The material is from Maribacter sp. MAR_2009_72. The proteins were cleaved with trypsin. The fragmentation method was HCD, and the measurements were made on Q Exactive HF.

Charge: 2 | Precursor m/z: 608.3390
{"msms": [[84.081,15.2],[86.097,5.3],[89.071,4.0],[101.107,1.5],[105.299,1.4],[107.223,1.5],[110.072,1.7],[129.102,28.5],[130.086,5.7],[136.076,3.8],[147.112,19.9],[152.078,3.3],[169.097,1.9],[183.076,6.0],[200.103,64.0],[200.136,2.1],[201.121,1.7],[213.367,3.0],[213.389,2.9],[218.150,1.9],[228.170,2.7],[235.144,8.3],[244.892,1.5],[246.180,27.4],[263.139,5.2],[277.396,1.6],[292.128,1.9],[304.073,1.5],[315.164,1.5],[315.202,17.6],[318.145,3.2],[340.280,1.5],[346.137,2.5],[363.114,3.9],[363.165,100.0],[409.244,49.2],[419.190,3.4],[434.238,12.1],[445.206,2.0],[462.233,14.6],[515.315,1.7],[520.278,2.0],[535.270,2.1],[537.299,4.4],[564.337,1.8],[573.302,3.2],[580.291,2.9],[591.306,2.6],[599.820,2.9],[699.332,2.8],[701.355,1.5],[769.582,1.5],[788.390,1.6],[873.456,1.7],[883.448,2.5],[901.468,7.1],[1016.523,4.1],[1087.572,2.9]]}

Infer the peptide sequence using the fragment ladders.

The precursor, m/z 608.3390 with charge state 2+, has neutral mass 1214.663 Da.

y-ion ladder, read starting at the C-terminus, from H2O plus a proton (19.018):
y1 147.112: +128.094 = K
y2 218.150: +71.038 = A
y3 315.202: +97.052 = P
y5 515.315: +200.113 = a gap consistent with L/I + S, or T + V
y? 1016.523: +501.208 = a stretch of undetermined residues
y? 1087.572: +71.049 = A
Intact peptide (MH+) less the final y ion: 128.10 = K

We read the b series from the N-terminus, starting from a proton (1.007):
b2 200.136: +199.129 = a gap consistent with A + K
b3 315.164: +115.028 = D
b? 701.355: +386.191 = a stretch of undetermined residues
b? 788.390: +87.035 = S
b? 901.468: +113.078 = L/I
Going from the last b ion to the whole peptide (MH+ minus water): 296.19 = a stretch of undetermined residues

Putting the steps together: KAD{386.191}SLPAK. This is not a full sequence. Each L may be isoleucine.

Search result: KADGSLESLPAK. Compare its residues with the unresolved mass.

386.191 = GSLE (calculated 386.180)
Peptide mass: 1214.651 Da (calculated).

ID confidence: probable
Peak annotations: 84.081 imm. K-17, 86.097 imm. L/I, 101.107 a1, 129.102 y1-18, 130.086 y1-17, 147.112 y1, 200.136 b2, 201.121 y2-17, 218.150 y2, 315.164 b3, 315.202 y3, 515.315 y5, 535.270 b11^2, 599.820 prec-17^2, 701.355 b7, 788.390 b8, 883.448 b9-18, 901.468 b9, 1016.523 y10, 1087.572 y11